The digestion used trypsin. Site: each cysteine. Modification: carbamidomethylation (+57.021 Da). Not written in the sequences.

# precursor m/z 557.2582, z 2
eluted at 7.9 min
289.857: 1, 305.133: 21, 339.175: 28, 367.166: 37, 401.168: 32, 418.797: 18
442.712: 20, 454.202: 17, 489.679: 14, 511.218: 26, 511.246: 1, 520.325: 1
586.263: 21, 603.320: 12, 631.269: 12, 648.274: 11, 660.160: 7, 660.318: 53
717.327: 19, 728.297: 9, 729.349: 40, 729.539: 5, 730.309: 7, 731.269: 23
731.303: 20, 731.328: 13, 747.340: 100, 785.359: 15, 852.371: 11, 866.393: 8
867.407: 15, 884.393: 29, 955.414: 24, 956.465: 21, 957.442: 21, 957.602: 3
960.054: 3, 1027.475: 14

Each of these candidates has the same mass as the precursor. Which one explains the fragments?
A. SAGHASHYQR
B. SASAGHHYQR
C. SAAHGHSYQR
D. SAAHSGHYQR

(D)

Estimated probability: 0.99
Fragment ions:
- 747.340: y6
- 660.318: y5
- 367.166: b4
- 884.393: y7
- 339.175: a4
- 511.218: b6
- 586.263: y4-NH3
- 442.712: y7(2+)
- 454.202: b5
- 648.274: b7
- 866.393: y7-H2O
- 730.309: y6-NH3